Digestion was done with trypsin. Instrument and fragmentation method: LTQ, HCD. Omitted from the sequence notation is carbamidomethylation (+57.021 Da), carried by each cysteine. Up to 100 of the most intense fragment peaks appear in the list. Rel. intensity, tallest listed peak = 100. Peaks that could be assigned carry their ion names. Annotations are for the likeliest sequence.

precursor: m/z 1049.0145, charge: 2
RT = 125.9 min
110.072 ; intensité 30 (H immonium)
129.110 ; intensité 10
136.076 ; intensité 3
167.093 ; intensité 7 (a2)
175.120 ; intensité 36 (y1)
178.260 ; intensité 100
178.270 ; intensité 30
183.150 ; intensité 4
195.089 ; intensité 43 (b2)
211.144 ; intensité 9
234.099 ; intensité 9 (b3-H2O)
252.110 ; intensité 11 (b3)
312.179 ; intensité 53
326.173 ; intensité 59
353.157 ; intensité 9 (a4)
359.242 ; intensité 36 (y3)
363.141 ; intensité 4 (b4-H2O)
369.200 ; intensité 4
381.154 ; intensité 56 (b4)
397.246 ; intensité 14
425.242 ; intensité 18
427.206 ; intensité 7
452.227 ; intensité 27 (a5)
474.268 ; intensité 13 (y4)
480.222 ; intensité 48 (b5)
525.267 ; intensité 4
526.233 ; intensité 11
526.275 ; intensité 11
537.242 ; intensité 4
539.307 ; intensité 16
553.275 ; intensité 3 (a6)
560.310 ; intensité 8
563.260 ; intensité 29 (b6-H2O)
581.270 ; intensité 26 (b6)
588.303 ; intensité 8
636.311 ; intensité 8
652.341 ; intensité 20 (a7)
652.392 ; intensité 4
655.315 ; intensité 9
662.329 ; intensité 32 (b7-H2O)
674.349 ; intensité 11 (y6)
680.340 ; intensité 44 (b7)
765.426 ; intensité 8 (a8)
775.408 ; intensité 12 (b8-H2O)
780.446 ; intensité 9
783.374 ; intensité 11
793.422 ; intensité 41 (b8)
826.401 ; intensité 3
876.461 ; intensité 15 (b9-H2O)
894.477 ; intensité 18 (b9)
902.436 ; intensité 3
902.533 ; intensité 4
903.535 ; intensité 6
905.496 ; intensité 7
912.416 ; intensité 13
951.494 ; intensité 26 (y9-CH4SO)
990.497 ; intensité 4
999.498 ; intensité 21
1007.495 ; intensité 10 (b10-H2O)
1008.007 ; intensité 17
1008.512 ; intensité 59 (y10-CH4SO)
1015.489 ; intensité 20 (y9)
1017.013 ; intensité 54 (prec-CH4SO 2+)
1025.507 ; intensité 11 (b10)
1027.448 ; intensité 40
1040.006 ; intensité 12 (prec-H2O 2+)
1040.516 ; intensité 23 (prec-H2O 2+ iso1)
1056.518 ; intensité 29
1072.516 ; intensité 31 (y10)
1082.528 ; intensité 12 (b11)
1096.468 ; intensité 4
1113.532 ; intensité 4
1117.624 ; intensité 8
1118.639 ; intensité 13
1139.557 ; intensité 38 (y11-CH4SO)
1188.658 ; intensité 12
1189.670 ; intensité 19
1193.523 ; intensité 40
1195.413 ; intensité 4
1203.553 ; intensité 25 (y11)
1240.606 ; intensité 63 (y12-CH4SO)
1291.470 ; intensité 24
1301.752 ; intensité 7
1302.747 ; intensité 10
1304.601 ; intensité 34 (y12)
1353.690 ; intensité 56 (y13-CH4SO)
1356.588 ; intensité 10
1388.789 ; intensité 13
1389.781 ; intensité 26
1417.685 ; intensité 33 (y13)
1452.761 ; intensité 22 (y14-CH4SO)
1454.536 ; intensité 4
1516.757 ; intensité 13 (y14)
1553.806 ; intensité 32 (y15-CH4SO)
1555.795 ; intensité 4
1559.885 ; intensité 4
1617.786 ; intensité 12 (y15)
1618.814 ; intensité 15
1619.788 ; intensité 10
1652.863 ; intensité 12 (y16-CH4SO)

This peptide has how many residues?
A total of 20 residues.

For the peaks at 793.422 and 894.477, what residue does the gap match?
The spacing of 101.055 matches threonine (T), whose residue mass is 101.048.

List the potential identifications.
HGGEVTVLTMGPPM[Oxidation]AEDALR
Match probability: 98%
Likely also present: GDDSYGISLATNHLIGLGHR/2 at m/z 1048.53, with 312.179 [y2]; 369.200 [y3]; 539.307 [y5]; 652.392 [y6]; 902.533 [y8]; 1117.624 [y10]; 1188.658 [y11]; 1301.752 [y12]